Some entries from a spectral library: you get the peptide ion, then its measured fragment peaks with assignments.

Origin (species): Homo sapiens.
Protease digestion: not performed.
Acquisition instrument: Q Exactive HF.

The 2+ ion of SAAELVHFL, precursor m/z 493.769
72.082 23 imm. V
86.097 77 imm. L/I
87.056 7
110.072 14 imm. H
120.081 21 imm. F
129.103 37
131.082 94 a2
132.102 14 y1
136.076 14
159.077 67 b2
159.092 14
173.093 11 int AE-CO
185.081 35
188.071 24
201.087 11 int AE
203.092 25
205.097 14
208.616 16
212.103 8 b3-H2O
221.092 11
230.114 12 b3
237.135 13 int VH
260.197 10
285.135 13 int HF
296.197 10
313.129 17
331.139 100
350.219 12 int LVH
395.266 10
416.230 47 y3
426.308 11
515.298 13 y4
550.300 14
563.263 11
628.382 11 y5
697.368 6
756.472 7
757.421 7 y6
828.463 16 y7
831.477 14
Probability: 0.99

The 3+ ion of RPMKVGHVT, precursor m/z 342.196
72.082 53 imm. V
74.061 11 imm. T
83.673 20
84.082 32 imm. K-NH3
86.097 27
110.072 17 imm. H
120.066 19 y1
129.103 43
130.727 7
130.737 19
130.753 7
136.076 12
173.129 20
195.088 10
232.004 8
254.162 16 b2
264.981 11
271.165 4
284.010 4
294.156 19 int VGH
301.942 9
306.991 17
324.182 8
348.221 4
385.202 9 b3
393.225 8 int VGHV
394.722 4 b7-H2O++
437.251 4
507.242 5
513.297 9 b4
565.248 12
778.450 35 a7
780.483 20
806.447 100 b7
806.502 18
823.524 34
877.523 10
895.549 15
922.594 5
1053.791 4
Probability: 0.99

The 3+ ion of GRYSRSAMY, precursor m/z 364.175
83.668 2
83.681 10
86.097 10
97.065 12
104.053 10 imm. M
109.102 9
119.049 4
129.103 2
130.738 2
130.749 8
130.763 6
132.102 2
136.076 43 imm. Y
147.044 4
155.107 11
165.055 21
167.155 4
169.086 4
182.082 20 y1
209.693 2
310.666 7 b5++
319.110 6
320.094 2
347.110 5
348.173 2
372.182 2
384.730 2
389.209 2
522.996 3
679.362 13 a6
707.358 27 b6
733.373 2
750.401 58 a7
778.394 44 b7
808.709 2
821.436 26
833.435 4
881.441 100 a8
909.432 13 b8
1030.581 2
Probability: 0.98

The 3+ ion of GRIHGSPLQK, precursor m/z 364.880
83.691 10
83.699 20
84.045 31 imm. Q-NH3
84.081 100 imm. K-NH3
86.097 64 imm. L/I
101.072 19 imm. Q
102.056 12
110.072 39 imm. H
120.081 21
129.103 78 y1-H2O
130.087 39 y1-NH3
130.777 26
130.789 15
132.102 11
143.118 18
147.113 27 y1
200.140 13
208.944 13
214.129 8 b2
260.150 20
304.667 34 b6++
309.178 15
316.854 15
343.670 24
344.188 15 b7-H2O++
375.182 13
390.277 13
436.278 60 a4
464.273 33 b4
485.308 20 y4
512.240 14
580.332 10 a6
590.317 28 b6-H2O
608.326 30 b6
641.282 24
677.389 8
682.163 21
705.379 40 b7
833.405 13
918.492 26
Probability: 0.99

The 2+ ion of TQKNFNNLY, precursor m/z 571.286
83.664 9
83.671 23
83.677 17
84.045 17 imm. Q-NH3
84.082 27 imm. K-NH3
86.097 100 imm. L/I
87.056 8 imm. N
93.156 7
101.072 19 imm. Q
116.071 19
119.082 22
129.103 29
130.725 15
130.736 41
130.747 15
136.076 43 imm. Y
137.359 6
165.055 19
182.082 39 y1
195.077 7
200.140 7
203.118 9
208.994 11
230.115 40 b2
239.155 31
393.183 7
407.183 9
416.191 7
457.232 7
465.250 10
472.253 9 b4
499.279 7
522.938 11
543.351 12
733.366 8 b6
752.798 8
808.699 8
847.411 16 b7
863.409 15
912.454 10 y7
Probability: 0.99

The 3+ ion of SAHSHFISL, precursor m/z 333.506
83.671 2
83.680 2
83.684 4
86.097 100 imm. L/I
110.072 8 imm. H
120.081 51 imm. F
130.733 3
130.744 5
130.750 5
130.758 6
131.082 8 a2
132.102 14 y1
137.353 1
159.077 2 b2
173.129 2
201.124 6 y2-H2O
209.366 5
219.134 1 y2
225.099 3 int HS
233.164 2
256.004 1
290.977 3
296.135 5 b3
297.660 3
344.148 2 int HSH-H2O
355.176 2
362.156 2 int HSH
372.167 2 int SHF
383.166 3 b4
390.695 3 b7++
434.211 2 b8++
474.223 2
492.233 15 a5
502.216 15 b5-H2O
509.223 2 int HSHF
520.227 27 b5
522.983 2
639.301 29 a6
667.295 17 b6
752.383 13
Probability: 0.99